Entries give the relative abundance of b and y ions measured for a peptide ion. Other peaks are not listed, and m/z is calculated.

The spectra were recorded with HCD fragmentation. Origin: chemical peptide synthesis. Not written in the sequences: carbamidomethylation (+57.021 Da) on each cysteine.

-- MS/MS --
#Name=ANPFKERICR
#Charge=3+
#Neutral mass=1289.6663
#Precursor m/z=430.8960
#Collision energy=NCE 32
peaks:
1105.594(1) = y8
610.322(100) = y9 2+
604.335(2) = y4
553.300(30) = y8 2+
504.774(7) = y7 2+
448.234(5) = y3
431.240(3) = y6 2+
367.192(10) = y5 2+
335.150(3) = y2
302.671(6) = y4 2+
175.119(10) = y1

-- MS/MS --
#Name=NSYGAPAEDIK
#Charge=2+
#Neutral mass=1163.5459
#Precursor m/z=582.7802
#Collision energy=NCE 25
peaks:
1050.510(2) = y10
963.478(70) = y9
800.415(100) = y8
743.393(13) = y7
672.356(74) = y6
493.204(8) = b5
482.243(14) = y9 2+
422.167(5) = b4
375.224(3) = y3
365.146(21) = b3
260.197(9) = y2
202.082(34) = b2
147.113(8) = y1

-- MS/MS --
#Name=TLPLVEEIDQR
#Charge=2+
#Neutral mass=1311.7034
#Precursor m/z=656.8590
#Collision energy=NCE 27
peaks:
1098.579(23) = y9
1001.526(5) = y8
888.442(20) = y7
789.374(16) = y6
660.331(5) = y5
606.335(1) = y10 2+
549.793(100) = y9 2+
531.289(3) = y4
425.276(1) = b4
418.204(2) = y3
312.192(1) = b3
303.178(12) = y2
215.139(6) = b2

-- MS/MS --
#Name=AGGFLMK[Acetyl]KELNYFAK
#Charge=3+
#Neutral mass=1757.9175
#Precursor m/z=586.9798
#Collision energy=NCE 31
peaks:
1313.692(16) = y10
1182.652(24) = y9
1012.546(53) = y8
1004.523(3) = b9
884.451(39) = y7
844.447(100) = y14 2+
815.937(59) = y13 2+
787.426(19) = y12 2+
755.409(19) = y6
713.892(80) = y11 2+
657.350(84) = y10 2+
642.325(28) = y5
591.830(60) = y9 2+
528.282(16) = y4
506.777(9) = y8 2+
446.240(4) = b5
365.218(21) = y3
333.156(9) = b4
218.150(28) = y2
186.087(17) = b3
147.113(23) = y1
129.066(33) = b2

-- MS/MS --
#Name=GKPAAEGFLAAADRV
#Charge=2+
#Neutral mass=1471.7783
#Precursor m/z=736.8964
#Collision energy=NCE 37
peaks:
1287.669(50) = y13
1190.616(57) = y12
1119.579(81) = y11
1048.542(59) = y10
919.500(100) = y9
862.478(23) = y8
758.383(2) = b8
715.410(50) = y7
708.386(2) = y14 2+
644.338(18) = y13 2+
602.326(57) = y6
554.293(3) = b6
531.289(35) = y5
460.251(16) = y4
425.251(3) = b5
389.214(10) = y3
354.214(4) = b4
283.176(6) = b3
274.187(57) = y2
186.124(39) = b2
118.086(1) = y1

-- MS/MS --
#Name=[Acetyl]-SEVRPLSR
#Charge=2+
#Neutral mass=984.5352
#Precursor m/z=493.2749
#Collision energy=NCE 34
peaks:
811.431(14) = b7
724.399(8) = b6
514.262(19) = b4
472.288(71) = y4
428.754(3) = y7 2+
375.235(2) = y3
364.232(100) = y6 2+
358.161(5) = b3
314.698(3) = y5 2+
262.151(5) = y2
259.092(9) = b2
236.648(5) = y4 2+
175.119(29) = y1
130.050(13) = b1

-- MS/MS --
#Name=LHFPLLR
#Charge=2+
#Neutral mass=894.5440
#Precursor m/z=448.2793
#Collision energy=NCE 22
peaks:
782.467(2) = y6
645.408(100) = y5
498.340(49) = y4
398.219(33) = b3
391.737(43) = y6 2+
251.150(71) = b2
175.119(2) = y1

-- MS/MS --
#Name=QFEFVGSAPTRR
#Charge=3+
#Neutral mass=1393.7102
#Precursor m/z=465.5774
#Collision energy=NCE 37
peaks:
843.480(3) = y8
744.411(14) = y7
687.390(10) = y6
633.833(11) = y11 2+
610.807(2) = b11 2+
600.358(4) = y5
560.299(47) = y10 2+
529.320(19) = y4
495.778(60) = y9 2+
432.268(2) = y3
422.243(72) = y8 2+
405.177(2) = b3
372.709(100) = y7 2+
344.198(11) = y6 2+
331.220(2) = y2
300.682(11) = y5 2+
276.134(3) = b2
265.164(22) = y4 2+
175.119(46) = y1

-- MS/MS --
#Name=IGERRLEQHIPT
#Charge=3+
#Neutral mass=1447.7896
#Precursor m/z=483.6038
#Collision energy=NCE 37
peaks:
1119.602(2) = b9
982.543(5) = b8
854.484(2) = b7
837.446(5) = y7
616.847(8) = b10 2+
560.305(100) = b9 2+
491.775(31) = b8 2+
427.746(15) = b7 2+
306.682(1) = b5 2+
217.118(93) = y2
171.113(2) = b2
120.066(1) = y1